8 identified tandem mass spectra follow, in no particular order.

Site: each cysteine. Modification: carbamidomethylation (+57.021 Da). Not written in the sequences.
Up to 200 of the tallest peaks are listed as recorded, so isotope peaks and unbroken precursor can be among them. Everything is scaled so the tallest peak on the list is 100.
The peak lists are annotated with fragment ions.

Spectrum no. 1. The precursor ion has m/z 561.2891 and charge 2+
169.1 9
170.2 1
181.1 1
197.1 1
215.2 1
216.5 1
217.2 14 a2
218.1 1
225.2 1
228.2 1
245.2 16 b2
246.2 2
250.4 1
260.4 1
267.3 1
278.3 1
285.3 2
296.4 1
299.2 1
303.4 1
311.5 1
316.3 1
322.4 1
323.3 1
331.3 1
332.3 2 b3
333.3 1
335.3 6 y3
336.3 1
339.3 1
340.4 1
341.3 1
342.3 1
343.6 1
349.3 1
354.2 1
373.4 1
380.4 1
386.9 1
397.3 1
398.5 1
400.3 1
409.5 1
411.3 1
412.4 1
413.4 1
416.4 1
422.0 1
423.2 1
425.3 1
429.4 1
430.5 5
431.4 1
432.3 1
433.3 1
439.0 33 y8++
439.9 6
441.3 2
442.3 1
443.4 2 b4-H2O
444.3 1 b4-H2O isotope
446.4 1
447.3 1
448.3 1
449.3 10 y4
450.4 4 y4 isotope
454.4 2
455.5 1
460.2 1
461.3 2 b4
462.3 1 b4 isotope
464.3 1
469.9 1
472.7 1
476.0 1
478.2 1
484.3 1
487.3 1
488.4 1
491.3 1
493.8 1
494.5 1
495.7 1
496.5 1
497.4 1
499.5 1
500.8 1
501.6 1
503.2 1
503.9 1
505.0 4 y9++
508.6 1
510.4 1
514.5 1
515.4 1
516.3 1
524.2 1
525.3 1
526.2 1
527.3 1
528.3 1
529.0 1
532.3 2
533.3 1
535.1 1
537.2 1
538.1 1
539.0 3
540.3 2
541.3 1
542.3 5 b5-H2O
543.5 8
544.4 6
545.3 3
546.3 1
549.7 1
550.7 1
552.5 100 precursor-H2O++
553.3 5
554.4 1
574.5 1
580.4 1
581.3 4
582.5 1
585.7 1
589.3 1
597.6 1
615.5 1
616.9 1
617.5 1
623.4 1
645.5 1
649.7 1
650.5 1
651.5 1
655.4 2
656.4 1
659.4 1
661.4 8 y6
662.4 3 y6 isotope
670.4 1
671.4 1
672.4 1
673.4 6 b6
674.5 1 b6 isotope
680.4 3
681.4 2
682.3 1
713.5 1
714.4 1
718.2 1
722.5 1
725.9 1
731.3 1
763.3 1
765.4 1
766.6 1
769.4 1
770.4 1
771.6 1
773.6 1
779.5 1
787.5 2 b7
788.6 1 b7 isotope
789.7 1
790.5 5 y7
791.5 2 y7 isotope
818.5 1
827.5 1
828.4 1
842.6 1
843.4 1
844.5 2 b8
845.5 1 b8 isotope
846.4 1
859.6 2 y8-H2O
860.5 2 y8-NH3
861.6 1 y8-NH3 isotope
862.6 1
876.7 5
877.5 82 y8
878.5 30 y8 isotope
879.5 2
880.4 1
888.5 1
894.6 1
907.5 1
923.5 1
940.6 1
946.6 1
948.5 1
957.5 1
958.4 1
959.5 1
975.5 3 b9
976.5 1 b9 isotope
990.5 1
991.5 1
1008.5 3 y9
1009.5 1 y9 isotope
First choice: LMSEVLNGMK, 0.99

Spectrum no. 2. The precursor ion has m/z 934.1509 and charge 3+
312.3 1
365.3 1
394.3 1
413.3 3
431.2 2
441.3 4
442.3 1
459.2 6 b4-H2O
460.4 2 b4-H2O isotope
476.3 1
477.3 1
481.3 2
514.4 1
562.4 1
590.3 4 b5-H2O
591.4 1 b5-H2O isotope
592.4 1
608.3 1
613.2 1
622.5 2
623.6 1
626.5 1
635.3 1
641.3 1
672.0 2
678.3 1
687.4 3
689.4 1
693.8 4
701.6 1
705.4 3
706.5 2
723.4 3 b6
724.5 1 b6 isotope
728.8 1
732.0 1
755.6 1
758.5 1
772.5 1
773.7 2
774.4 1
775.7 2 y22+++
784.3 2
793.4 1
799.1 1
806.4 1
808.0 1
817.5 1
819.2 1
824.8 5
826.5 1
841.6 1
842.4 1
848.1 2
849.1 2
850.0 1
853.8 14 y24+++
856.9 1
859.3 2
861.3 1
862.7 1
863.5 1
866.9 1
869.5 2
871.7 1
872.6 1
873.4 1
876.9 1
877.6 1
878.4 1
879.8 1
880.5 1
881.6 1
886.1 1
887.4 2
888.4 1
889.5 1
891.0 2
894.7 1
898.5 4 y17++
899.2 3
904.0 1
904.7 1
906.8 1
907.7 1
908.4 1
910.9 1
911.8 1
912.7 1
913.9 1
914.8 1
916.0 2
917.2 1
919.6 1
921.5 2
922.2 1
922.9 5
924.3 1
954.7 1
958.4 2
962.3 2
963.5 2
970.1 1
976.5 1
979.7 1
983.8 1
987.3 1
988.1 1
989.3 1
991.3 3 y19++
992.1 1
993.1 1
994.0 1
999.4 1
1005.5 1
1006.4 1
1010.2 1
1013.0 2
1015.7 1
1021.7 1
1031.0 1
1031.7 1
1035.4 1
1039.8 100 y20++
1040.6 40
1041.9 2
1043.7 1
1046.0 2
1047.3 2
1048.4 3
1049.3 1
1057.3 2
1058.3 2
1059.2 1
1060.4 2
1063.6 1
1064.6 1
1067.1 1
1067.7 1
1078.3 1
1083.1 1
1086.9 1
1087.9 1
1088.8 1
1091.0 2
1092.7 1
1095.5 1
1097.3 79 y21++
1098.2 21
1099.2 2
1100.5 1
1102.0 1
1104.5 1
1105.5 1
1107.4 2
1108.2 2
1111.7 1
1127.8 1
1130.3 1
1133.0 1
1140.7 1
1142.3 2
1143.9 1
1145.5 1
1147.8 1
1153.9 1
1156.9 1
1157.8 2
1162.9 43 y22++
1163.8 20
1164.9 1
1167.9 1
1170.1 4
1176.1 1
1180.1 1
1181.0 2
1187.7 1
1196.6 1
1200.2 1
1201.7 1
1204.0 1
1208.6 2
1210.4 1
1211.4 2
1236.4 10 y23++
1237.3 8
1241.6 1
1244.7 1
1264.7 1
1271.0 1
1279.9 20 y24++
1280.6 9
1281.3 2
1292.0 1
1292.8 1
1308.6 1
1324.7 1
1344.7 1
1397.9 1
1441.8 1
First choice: ELSFMDPGQVLQLVIDKDAPSAVEAK, 0.99

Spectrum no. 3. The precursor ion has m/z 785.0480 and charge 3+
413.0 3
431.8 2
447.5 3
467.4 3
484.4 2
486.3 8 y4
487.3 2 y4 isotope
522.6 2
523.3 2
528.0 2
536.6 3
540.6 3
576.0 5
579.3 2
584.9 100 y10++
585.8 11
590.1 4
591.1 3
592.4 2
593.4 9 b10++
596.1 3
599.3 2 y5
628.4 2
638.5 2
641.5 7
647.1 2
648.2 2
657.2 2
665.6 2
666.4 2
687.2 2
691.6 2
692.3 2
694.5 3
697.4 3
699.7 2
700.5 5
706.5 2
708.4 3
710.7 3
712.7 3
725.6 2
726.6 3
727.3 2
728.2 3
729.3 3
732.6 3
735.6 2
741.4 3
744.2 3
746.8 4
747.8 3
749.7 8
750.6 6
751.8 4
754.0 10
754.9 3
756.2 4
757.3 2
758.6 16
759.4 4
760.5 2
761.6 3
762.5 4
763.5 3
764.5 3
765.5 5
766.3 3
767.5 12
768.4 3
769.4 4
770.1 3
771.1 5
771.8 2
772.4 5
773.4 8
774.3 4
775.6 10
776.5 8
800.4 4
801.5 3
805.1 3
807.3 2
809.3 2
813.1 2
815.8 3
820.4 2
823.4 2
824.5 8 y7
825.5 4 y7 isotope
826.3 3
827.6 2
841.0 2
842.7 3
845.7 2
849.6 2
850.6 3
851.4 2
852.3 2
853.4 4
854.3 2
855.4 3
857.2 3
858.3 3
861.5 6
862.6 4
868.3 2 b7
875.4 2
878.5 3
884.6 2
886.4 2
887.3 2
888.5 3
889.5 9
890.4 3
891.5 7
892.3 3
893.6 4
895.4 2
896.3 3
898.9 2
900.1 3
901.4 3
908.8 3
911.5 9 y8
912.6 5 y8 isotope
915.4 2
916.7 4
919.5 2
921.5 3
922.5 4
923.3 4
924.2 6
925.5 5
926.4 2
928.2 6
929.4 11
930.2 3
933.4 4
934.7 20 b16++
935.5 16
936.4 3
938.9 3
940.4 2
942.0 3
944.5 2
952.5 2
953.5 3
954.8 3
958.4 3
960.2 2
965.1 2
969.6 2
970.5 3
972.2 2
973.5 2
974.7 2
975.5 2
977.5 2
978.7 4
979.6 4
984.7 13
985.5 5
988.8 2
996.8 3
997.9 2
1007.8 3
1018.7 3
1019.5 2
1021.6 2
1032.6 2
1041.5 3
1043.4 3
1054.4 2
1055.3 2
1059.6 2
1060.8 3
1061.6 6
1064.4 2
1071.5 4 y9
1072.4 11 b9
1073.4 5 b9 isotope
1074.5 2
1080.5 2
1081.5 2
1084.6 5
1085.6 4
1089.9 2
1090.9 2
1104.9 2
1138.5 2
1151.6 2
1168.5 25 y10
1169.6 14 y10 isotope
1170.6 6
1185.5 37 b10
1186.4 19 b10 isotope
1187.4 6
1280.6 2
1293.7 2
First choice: NKYDTMDGFIPCSPQLPTLR, 0.90

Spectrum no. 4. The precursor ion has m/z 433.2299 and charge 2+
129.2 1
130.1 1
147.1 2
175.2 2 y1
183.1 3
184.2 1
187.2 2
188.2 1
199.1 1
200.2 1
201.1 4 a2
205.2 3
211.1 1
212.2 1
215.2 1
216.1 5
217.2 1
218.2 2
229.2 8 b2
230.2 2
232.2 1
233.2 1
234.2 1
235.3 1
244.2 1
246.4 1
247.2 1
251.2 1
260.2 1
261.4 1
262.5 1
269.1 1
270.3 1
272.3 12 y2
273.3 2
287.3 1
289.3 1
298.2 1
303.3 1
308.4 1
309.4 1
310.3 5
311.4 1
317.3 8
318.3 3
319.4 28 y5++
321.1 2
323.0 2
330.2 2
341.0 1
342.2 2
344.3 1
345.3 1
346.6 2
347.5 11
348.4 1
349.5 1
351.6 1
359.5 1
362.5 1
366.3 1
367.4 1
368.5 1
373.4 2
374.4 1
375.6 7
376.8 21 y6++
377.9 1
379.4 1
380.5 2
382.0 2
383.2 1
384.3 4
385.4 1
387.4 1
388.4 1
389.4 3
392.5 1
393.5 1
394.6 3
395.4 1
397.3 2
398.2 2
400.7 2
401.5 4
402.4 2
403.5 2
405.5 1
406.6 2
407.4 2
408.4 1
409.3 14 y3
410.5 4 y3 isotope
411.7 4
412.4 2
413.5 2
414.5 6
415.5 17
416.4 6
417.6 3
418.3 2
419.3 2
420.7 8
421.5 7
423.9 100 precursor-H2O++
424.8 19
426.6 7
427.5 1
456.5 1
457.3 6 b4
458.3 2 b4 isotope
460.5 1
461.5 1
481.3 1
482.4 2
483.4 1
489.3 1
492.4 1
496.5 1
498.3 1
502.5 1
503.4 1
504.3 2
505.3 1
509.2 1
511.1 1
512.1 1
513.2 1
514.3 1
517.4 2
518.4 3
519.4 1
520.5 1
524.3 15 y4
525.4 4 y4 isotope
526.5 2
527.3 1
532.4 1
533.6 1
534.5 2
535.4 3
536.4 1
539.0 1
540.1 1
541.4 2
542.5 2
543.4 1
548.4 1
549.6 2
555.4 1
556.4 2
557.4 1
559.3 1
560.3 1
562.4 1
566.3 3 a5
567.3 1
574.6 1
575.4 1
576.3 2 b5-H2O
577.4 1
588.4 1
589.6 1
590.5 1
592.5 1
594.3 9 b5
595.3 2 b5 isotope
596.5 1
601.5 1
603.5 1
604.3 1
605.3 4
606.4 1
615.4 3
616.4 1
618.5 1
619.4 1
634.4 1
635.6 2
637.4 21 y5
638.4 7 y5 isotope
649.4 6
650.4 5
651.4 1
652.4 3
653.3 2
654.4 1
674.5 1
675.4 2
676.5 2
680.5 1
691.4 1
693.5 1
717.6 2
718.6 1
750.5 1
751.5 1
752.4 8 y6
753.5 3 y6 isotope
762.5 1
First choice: IDIDHPR, 0.99

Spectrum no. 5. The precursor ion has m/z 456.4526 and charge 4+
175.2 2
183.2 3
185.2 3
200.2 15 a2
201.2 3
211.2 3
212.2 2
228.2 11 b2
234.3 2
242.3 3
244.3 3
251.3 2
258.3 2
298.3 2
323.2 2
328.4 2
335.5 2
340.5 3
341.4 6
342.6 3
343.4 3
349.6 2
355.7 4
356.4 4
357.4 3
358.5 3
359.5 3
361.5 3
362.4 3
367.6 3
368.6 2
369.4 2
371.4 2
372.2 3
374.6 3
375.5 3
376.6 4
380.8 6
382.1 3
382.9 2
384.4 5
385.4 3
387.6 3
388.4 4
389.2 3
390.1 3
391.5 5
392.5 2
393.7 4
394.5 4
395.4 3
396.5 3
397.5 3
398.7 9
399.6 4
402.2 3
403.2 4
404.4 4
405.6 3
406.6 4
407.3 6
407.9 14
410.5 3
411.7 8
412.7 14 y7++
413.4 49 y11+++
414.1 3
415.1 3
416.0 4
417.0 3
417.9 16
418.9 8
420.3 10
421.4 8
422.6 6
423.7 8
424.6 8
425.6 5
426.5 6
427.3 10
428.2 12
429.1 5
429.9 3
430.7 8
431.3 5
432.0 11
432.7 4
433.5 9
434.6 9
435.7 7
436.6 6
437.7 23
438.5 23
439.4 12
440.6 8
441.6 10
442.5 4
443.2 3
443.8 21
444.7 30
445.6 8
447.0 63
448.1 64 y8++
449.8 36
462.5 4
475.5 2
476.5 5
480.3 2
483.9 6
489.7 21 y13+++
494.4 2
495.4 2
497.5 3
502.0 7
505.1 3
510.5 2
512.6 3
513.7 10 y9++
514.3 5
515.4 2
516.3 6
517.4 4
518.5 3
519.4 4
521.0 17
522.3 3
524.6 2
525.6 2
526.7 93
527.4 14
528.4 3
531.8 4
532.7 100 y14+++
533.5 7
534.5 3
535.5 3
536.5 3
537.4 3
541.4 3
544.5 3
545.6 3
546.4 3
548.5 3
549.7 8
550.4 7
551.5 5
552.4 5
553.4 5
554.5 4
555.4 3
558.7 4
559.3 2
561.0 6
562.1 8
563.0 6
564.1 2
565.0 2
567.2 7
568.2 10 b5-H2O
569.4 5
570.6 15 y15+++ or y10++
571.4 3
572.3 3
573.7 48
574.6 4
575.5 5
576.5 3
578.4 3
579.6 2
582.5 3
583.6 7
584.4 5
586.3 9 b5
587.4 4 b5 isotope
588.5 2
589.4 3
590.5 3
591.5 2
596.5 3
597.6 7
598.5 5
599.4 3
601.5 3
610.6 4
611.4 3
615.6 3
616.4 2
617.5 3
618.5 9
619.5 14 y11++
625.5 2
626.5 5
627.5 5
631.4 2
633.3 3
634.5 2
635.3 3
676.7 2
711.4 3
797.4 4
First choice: NLENDPNMANHSHSSR, 0.99

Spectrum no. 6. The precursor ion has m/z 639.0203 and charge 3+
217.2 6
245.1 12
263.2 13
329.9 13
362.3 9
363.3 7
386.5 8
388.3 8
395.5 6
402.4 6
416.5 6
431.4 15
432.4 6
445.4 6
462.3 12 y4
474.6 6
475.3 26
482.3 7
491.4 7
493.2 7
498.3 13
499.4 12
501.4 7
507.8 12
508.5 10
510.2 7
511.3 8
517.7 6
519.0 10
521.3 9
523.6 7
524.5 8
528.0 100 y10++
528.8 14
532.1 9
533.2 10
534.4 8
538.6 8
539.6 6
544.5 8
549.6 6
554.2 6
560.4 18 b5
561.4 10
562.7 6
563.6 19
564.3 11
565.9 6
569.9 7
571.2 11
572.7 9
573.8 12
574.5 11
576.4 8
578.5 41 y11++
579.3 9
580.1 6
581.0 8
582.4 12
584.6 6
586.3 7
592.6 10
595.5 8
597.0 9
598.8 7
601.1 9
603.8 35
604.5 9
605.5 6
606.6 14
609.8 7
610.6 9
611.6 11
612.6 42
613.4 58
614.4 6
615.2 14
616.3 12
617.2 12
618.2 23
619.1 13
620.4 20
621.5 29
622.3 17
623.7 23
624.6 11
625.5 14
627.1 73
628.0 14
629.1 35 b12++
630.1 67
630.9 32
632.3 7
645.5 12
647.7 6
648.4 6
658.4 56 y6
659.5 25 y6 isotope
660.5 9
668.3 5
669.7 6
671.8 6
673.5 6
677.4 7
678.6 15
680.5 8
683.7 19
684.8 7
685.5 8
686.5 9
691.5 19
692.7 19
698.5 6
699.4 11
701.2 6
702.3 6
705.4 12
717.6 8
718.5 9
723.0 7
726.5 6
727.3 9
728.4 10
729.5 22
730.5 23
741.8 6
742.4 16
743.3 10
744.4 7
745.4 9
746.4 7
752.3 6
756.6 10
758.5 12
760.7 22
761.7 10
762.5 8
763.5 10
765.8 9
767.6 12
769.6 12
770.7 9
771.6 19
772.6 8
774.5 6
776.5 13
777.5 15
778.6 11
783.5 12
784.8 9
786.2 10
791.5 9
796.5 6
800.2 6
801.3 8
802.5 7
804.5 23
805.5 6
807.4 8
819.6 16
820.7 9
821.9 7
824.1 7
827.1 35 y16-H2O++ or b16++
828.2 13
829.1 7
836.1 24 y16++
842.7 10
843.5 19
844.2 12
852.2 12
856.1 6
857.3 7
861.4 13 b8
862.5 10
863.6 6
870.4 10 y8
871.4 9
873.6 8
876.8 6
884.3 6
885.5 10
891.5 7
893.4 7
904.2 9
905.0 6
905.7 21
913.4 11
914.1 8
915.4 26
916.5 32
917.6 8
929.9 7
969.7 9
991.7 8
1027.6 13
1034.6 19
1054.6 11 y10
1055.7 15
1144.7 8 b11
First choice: LMSEVTVTPSVLPVVTDK, 0.99

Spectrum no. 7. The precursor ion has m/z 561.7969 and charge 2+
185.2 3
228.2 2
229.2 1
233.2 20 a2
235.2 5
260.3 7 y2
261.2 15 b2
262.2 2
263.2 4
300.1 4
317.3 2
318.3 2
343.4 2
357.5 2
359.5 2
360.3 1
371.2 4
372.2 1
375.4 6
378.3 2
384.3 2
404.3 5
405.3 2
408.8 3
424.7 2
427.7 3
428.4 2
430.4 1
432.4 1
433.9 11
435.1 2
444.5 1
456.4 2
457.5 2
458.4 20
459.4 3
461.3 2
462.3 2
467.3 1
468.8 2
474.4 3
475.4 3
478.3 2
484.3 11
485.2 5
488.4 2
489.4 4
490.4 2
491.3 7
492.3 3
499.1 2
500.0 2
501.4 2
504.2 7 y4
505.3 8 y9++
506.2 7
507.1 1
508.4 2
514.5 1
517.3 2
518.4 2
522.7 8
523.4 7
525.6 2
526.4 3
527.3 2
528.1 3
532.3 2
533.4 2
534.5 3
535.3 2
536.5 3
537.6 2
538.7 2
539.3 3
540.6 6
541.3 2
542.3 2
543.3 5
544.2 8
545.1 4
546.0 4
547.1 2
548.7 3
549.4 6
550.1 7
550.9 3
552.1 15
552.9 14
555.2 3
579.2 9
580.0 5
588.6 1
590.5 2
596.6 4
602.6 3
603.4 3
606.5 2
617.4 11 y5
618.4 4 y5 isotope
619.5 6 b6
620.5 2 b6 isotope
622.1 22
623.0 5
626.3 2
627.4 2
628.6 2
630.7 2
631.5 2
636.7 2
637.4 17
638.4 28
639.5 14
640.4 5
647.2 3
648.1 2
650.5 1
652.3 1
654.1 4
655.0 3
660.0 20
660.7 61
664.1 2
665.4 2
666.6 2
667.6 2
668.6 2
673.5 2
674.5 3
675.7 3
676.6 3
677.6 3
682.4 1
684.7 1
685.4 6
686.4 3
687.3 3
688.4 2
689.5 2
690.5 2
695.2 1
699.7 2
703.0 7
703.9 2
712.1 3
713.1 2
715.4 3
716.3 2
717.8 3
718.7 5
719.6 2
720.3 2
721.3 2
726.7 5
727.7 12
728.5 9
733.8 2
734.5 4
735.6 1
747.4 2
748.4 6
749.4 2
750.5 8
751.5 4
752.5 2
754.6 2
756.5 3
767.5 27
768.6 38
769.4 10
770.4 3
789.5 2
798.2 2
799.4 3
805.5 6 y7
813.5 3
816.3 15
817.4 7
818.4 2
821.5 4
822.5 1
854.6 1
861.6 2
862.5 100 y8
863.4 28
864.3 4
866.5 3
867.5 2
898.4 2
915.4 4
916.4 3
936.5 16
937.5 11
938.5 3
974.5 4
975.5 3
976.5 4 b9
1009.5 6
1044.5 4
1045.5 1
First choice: LFGGMLEDIK, 0.99

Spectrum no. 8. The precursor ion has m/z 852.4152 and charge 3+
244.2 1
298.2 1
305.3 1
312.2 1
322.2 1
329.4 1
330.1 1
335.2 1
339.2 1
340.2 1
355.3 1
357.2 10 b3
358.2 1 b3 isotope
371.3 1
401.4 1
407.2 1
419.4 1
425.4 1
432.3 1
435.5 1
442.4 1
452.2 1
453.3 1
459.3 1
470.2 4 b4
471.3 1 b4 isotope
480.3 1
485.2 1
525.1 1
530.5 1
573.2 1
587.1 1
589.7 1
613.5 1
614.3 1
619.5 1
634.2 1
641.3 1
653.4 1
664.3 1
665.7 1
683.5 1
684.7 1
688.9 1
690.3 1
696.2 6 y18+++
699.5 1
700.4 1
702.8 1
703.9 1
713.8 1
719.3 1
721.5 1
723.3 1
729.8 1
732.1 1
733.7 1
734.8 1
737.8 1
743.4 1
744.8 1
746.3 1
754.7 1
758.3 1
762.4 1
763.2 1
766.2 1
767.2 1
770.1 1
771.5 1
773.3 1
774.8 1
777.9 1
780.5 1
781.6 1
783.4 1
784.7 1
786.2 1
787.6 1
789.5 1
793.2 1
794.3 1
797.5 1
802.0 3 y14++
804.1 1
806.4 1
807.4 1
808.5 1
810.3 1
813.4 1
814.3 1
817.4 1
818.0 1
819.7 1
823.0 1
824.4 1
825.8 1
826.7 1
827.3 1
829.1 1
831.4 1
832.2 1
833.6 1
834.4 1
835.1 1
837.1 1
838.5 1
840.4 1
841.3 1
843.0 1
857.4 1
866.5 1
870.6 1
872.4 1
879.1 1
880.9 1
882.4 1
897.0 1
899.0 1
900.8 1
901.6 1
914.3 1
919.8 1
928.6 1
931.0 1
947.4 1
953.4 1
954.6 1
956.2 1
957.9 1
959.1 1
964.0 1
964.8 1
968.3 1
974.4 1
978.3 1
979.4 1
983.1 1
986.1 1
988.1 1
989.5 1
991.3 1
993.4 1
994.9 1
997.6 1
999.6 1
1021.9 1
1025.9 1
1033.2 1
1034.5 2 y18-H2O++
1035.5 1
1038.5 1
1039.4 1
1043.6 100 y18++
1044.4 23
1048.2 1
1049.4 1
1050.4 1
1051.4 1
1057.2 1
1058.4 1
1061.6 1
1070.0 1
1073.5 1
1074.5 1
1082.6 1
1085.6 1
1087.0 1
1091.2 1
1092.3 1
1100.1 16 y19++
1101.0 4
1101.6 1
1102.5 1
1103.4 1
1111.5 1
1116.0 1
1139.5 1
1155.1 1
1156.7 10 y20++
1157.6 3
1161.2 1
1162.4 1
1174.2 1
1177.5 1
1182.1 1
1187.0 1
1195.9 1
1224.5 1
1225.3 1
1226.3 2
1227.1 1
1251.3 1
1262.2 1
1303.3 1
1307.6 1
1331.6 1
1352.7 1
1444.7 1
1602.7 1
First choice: NELLPQEEPTVKEPTEQSETEK, 0.90

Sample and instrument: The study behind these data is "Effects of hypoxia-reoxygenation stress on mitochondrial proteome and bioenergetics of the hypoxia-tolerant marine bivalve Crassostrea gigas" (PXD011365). The biological source of the sample is Magallana gigas. The digest was prepared with trypsin. MS2 resolution: low (0.5 m/z tolerance).